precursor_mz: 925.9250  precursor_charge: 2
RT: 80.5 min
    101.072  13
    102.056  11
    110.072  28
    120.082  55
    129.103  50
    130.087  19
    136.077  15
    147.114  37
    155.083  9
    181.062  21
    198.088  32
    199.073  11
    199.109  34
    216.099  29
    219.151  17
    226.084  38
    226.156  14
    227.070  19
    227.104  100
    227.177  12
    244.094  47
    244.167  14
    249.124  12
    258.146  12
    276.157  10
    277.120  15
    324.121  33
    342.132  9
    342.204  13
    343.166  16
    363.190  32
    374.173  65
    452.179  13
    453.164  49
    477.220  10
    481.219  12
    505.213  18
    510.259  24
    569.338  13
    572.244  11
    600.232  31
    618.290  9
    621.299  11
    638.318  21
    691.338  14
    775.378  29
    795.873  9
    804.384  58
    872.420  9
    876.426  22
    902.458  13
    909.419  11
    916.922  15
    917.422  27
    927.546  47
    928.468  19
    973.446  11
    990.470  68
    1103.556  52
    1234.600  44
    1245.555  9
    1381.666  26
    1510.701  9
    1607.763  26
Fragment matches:
a1	101.072
immonium E	102.056
immonium H	110.072
immonium F	120.082
y1-18	129.103
y1-17	130.087
y1	147.114
internal PE-28	199.109
a2	216.099
b2-18	226.084
b2-17	227.070
internal PE	227.104
b2	244.094
internal EF-28	249.124
y2-18	258.146
y2	276.157
internal EF	277.120
b3-17	324.121
internal DPE	342.132
y3	363.190
internal PEF	374.173
b4-18	452.179
b4-17	453.164
internal NTHQ	481.219
internal PEFM	505.213
y4	510.259
b5-17	600.232
y5	638.318
y11(2+)	691.338
y6	775.378
y13-17(2+)	795.873
y13(2+)	804.384
y7	876.426
parent-18(2+)	916.922
parent-17(2+)	917.422
y8-17	973.446
y8	990.470
y9	1103.556
y10	1234.600
y11	1381.666
y12	1510.701
y13	1607.763
Best hit: QDPEFMINTHQFSEK - high
Monoisotopic mass: 1849.8305 Da
Protein: Calcium channel YVC1 (YVC1, Q5A2J7)
Protein positions: 609-623
Organism: Candida albicans
Neutral mass: 1849.835 Da

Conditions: Origin (species): Candida albicans. Conditions of this sample: material: isolated mitochondria; extract: FASP trypsin digest. Enzyme used for proteolysis: trypsin. Setup: LTQ Orbitrap Elite, HCD.